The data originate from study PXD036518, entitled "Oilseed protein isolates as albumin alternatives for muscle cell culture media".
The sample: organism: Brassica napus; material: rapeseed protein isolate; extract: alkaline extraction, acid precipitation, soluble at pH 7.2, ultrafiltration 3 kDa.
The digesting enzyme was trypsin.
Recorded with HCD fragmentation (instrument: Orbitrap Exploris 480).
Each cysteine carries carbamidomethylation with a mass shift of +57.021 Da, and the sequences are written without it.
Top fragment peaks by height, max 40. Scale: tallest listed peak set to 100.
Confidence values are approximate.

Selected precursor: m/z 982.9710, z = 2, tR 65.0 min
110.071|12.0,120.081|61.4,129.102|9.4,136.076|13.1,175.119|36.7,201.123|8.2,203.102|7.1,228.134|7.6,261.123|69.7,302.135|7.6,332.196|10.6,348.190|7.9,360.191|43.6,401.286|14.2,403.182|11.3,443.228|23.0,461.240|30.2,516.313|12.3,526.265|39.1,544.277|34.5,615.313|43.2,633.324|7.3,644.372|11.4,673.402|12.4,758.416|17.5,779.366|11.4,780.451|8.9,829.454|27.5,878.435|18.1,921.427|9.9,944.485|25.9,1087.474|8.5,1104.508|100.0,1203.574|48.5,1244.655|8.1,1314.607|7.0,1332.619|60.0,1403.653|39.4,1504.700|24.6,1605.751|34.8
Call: [+42.0106]-AFVTTAEVCDANQDLIR
How sure: confident, 99%
Other possibilities: none close
Calculated monoisotopic mass: 1963.9309 Da | Mass error: -1.8 ppm | Share of listed intensity explained: 85% | Bonds covered: 14 of 16 | Residues the ladder does not order: A1-F2
Ions assigned: 175.119 is y1, 401.286 is y3, 516.313 is y4, 644.372 is y5, 758.416 is y6, 829.454 is y7, 944.485 is y8, 1104.508 is y9, 1203.574 is y10, 1332.619 is y11, 1403.653 is y12, 1504.700 is y13, 1605.751 is y14, 261.123 is b2, 360.191 is b3, 461.240 is b4, 633.324 is b6, 1087.474 is y9-17, 1314.607 is y11-18, 443.228 is b4-18, 544.277 is b5-18, 615.313 is b6-18, 332.196 is a3, 201.123 is internal-VT, 203.102 is internal-TT, 302.135 is internal-TAE, 348.190 is internal-FVT, 403.182 is internal-TTAE, 120.081 is immonium F